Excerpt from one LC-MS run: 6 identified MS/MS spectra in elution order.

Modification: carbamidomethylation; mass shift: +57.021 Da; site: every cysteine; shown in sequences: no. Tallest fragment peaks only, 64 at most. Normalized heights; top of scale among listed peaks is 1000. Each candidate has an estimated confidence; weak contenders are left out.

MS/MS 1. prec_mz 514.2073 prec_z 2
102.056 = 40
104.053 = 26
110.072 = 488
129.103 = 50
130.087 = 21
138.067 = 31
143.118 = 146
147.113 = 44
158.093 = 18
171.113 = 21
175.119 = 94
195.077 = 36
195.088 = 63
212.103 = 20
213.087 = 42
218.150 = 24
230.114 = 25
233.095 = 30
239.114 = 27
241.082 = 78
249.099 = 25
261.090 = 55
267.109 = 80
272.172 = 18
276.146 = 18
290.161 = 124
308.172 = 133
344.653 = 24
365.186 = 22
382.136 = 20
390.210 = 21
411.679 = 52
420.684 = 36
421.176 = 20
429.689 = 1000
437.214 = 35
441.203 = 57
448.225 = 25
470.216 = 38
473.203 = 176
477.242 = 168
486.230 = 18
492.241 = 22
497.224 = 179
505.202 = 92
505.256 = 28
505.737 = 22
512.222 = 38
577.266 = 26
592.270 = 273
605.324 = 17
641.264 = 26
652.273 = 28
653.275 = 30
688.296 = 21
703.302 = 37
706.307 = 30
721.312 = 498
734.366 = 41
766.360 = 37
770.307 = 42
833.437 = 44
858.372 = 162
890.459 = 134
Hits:
- QEEEM[+15.9949]M[+15.9949]AK (90%)
Identified fragments:
102.06 → Imm-E
104.05 → Imm-M
129.10 → y_1-H2O
130.09 → y_1-NH3
147.11 → y_1
218.15 → y_2
230.11 → a_2
241.08 → b_2-NH3
365.19 → y_3
448.23 → y_4-CH4SO
505.20 → precursor-H2O++
512.22 → y_4
577.27 → y_5-CH4SO
641.26 → y_5
706.31 → y_6-CH4SO
770.31 → y_6

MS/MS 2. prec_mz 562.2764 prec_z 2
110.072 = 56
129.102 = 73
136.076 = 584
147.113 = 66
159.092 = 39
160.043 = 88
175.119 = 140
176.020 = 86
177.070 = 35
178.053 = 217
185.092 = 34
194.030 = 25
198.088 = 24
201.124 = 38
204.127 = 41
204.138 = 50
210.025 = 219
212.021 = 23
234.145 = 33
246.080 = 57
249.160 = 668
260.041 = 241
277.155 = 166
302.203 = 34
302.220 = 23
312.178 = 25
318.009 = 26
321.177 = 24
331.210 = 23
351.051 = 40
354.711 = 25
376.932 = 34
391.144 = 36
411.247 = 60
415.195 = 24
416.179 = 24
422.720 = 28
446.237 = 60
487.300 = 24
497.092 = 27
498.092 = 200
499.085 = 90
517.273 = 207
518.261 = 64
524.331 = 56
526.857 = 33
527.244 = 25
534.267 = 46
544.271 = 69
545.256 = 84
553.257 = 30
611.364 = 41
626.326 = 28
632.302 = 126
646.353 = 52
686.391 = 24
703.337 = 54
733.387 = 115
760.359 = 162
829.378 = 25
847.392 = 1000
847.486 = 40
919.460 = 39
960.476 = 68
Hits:
- YLSGADAGVDR (90%)
Identified fragments:
136.08 → Imm-Y
175.12 → y_1
201.12 → internal LS
249.16 → a_2
277.16 → b_2
415.20 → y_9-H2O++
446.24 → y_4
517.27 → y_5
632.30 → y_6
703.34 → y_7
760.36 → y_8
829.38 → y_9-H2O
847.39 → y_9
960.48 → y_10

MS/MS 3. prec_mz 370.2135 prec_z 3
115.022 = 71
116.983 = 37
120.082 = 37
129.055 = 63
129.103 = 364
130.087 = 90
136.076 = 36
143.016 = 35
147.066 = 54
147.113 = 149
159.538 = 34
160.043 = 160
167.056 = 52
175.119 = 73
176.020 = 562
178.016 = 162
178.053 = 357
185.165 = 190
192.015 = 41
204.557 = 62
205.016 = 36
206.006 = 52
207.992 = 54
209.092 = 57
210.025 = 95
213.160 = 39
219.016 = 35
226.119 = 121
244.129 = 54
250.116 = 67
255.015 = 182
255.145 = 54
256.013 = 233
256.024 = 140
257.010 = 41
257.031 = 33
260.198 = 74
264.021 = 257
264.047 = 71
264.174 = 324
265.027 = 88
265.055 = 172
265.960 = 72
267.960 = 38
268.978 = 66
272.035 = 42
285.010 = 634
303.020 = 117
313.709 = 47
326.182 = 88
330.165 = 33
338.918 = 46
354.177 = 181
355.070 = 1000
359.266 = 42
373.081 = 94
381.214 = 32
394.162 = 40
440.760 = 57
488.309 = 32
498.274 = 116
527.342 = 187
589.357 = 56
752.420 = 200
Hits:
- IDKYTEVLK (90%)
Identified fragments:
129.10 → y_1-H2O
130.09 → y_1-NH3
136.08 → Imm-Y
147.11 → y_1
260.20 → y_2
359.27 → y_3
440.76 → y_7++
488.31 → y_4
498.27 → y_8++
589.36 → y_5
752.42 → y_6

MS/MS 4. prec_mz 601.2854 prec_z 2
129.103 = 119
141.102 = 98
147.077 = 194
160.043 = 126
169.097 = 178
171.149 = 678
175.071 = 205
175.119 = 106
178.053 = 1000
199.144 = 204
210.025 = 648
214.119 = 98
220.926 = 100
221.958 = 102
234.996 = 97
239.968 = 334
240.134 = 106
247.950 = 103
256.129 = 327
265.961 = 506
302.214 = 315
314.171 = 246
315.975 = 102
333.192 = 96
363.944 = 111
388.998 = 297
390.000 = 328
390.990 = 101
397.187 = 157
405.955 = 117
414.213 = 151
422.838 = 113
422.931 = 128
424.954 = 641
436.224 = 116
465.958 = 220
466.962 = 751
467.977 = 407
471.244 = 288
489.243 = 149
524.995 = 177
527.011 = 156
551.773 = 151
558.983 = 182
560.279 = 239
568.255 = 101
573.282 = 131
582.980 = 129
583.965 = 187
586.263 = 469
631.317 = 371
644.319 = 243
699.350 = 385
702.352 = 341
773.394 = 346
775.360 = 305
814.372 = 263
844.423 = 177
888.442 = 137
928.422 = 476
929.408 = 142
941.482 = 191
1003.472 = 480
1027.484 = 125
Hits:
- [+42.0106]-MSPAAAAAGAGER (90%)
Identified fragments:
175.12 → y_1
414.21 → y_4-H2O
471.24 → y_11++
489.24 → y_5
560.28 → y_6
631.32 → y_7
702.35 → y_8
773.39 → y_9
844.42 → y_10
941.48 → y_11
Likely co-fragmented peptide: VVDLMAHMASK (2+, m/z 601.31): b_2 199.14, b_3 314.17, y_4 436.22, y_5 573.28, y_6 644.32, y_7 775.36, y_8 888.44, y_9 1003.47

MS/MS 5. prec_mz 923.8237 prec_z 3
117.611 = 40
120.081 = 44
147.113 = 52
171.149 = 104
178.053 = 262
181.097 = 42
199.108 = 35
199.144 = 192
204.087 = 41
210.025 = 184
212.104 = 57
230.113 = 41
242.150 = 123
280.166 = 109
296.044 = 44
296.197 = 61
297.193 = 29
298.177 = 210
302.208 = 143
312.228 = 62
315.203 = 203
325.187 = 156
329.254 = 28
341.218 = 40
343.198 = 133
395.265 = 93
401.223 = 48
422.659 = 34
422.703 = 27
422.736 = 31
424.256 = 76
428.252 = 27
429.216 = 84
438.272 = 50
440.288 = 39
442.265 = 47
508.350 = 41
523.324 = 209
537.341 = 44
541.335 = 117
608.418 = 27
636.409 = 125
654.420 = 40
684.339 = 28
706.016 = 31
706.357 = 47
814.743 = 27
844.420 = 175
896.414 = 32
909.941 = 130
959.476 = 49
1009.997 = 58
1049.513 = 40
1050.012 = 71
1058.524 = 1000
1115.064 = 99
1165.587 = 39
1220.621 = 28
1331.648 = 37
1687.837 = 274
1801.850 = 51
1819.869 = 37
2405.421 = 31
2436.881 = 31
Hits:
- VVIQTIPTVMPASTENGDKITMQPAK (90%)
Identified fragments:
147.11 → y_1
171.15 → a_2
181.10 → internal PT-H2O
199.11 → internal PT
199.14 → b_2
212.10 → internal QT-H2O
230.11 → internal QT
242.15 → internal IQ
297.19 → y_3-H2O
298.18 → y_3-NH3
312.23 → b_3
315.20 → y_3
325.19 → internal IQT-H2O
341.22 → internal VIQ
343.20 → internal IQT
429.22 → internal PTVM
440.29 → b_4
442.27 → internal VIQT
523.32 → b_5-H2O
541.34 → b_5
636.41 → b_6-H2O
654.42 → b_6
844.42 → y_16++
909.94 → y_17++
959.48 → y_18++
1010.00 → y_19++
1049.51 → y_20-H2O++
1050.01 → y_20-NH3++
1058.52 → y_20++
1115.06 → y_21++
1165.59 → y_22++
1220.62 → y_23-H2O++
1687.84 → y_16
1801.85 → y_17-NH3

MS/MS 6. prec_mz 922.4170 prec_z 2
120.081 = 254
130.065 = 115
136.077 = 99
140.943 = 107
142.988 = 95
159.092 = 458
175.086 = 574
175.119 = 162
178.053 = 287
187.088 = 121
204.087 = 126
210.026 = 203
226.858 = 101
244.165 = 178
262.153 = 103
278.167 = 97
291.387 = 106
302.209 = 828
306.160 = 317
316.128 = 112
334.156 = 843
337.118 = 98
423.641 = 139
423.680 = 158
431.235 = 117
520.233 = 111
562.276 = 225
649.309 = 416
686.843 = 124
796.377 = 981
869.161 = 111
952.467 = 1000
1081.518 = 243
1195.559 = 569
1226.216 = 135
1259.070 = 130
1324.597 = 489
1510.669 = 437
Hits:
- FWWENEGVFSMQQR (99%)
Identified fragments:
120.08 → Imm-F
159.09 → Imm-W
175.12 → y_1
306.16 → a_2
316.13 → internal WE
334.16 → b_2
431.24 → y_3
520.23 → b_3
562.28 → y_4
649.31 → y_5
796.38 → y_6
952.47 → y_8
1081.52 → y_9
1195.56 → y_10
1324.60 → y_11
1510.67 → y_12

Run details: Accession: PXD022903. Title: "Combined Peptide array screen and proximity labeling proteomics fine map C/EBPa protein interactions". In terms of species, the sample is from Homo sapiens. Sample details: strain: NB4; material: cells; extract: neutravidin pulldown of biotinylated proteins; method: BioID, label-free DDA, Q Exactive HF-X. The protease used was trypsin. The fragmentation method was HCD.